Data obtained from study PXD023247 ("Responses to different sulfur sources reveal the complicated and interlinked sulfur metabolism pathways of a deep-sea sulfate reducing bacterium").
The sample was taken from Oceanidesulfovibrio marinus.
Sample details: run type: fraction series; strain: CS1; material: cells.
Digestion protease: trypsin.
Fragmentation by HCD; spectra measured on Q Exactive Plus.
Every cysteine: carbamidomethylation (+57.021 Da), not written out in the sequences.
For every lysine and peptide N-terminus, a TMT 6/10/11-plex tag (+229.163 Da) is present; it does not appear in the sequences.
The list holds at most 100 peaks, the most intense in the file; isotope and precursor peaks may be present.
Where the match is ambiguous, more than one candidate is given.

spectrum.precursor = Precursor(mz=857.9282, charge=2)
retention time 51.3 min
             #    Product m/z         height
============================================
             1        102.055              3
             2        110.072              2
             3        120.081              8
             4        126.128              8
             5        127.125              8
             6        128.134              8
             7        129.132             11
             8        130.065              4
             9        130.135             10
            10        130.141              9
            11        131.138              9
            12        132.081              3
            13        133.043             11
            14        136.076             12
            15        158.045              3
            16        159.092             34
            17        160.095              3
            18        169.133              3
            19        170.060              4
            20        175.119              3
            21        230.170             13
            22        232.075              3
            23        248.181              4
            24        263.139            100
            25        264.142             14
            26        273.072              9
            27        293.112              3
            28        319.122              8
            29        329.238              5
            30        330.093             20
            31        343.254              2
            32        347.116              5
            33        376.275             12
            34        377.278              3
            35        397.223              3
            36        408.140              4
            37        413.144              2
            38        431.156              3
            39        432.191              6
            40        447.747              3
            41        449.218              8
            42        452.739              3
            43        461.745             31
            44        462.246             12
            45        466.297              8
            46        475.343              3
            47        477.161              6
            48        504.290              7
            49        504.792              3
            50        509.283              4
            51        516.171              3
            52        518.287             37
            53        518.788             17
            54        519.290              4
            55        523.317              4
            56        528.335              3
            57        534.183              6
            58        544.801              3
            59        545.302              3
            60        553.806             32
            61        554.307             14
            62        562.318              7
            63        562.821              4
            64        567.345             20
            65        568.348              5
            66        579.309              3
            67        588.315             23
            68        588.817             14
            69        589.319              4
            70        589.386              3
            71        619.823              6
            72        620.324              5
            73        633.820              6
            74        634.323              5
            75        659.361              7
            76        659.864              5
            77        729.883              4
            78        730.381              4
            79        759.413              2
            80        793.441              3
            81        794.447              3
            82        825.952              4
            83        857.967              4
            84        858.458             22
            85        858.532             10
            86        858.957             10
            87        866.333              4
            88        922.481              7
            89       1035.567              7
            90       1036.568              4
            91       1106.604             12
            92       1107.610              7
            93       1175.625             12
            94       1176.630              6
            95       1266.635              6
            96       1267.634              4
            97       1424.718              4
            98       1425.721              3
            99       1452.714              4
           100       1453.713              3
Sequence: VHTPEELACWPF
Assignment confidence: firm
Modifications: only the fixed ones
Chemical formula: C77[13C]4H116N17[15N]O21S
Calculated monoisotopic mass: 1713.8388 Da
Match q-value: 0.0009
Species: Oceanidesulfovibrio marinus
Observed mass: 1713.842 Da
Peptide ends: one end was not made by the enzyme
Stretches of unproven order: P4-E5, P11-F12
Peak annotations:
y2+	263.139
y3+	449.218
b1+	329.238
b2+	466.297
b3+	567.345
b5+	793.441
b6+	922.481
b6++	461.745
b7+	1035.567
b7++	518.287
b8+	1106.604
b8++	553.806
b9+	1266.635
b9++	633.820
b10+	1452.714
b6-H2O++	452.739
b7-H2O++	509.283
b8-H2O++	544.801
a10+	1424.718
int(AC)	232.075
int(CW-CO)	319.122
int(CW)	347.116
imm(E)	102.055
imm(H)	110.072
imm(F)	120.081
imm(C(cam))	133.043
imm(W)	159.092
cleaved tag	230.170
reporter	126.128
reporter	127.125
reporter	128.134
reporter	129.132
reporter	130.135
reporter	130.141
reporter	131.138
imm(W) 13C	160.095
y2+ 13C	264.142
b6++ 13C	462.246
b7++ 13C	518.788
b7++ 13C2	519.290
b8-H2O++ 13C	545.302
b8++ 13C	554.307
b3+ 13C	568.348
b9++ 13C	634.323
b5+ 13C	794.447
b7+ 13C	1036.568
b8+ 13C	1107.610
b9+ 13C	1267.634
a10+ 13C	1425.721
b10+ 13C	1453.713